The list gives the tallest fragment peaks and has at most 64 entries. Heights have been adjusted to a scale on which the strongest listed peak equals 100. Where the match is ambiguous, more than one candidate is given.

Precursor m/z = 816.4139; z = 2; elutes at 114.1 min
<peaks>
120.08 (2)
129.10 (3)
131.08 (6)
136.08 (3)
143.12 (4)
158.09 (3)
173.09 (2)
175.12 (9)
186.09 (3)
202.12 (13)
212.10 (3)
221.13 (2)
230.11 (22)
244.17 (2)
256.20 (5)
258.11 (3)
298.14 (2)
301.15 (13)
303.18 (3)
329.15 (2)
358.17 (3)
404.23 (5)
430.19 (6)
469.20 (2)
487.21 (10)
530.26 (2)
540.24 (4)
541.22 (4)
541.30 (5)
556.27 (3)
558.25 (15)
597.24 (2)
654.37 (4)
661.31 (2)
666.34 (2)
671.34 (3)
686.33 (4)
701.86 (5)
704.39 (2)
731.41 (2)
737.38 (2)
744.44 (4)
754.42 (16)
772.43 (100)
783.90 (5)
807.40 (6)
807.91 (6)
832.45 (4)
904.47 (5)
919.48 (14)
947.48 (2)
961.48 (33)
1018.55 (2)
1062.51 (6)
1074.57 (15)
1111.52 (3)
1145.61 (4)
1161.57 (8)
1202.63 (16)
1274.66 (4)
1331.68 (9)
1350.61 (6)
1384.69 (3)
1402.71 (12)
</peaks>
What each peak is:
y1 +R: 175.12
y3 +GA: 303.18
y4 +T: 404.23
y6 +IH: 654.37
y8 +SY: 904.47
y9 +G: 961.48
y10 +I: 1074.57
y11 +A: 1145.61
y12 +G: 1202.63
y13 +E: 1331.68
y13^2+: 666.34
y14 +A: 1402.71
y14^2+: 701.86
y15^2+ +A: 737.38
b2 +[Carbamidomethyl]-TA: 230.11
b3 +A: 301.15
b4 +E: 430.19
b5 +G: 487.21
b6 +A: 558.25
b7 +I: 671.34
y1-NH3: 158.09
y14-H2O: 1384.69
b2-H2O: 212.10
b5-H2O: 469.20
b6-H2O: 540.24
a1: 131.08
a2: 202.12
a6: 530.26
precursor-H2O^2+: 807.40
internal AEG: 258.11
internal AAEG: 329.15
imm. Y: 136.08
precursor-H2O^2+ M+1: 807.91
ID: [Carbamidomethyl]-TAAEGAIGSYIHTGAR (prob. 75%)

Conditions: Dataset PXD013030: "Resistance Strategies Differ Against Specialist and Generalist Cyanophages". Recorded for this sample: organism: Synechococcus; treatment: cyanophage infection. Digestion was done with trypsin. Instrument used: Q Exactive. Fragmentation used: HCD.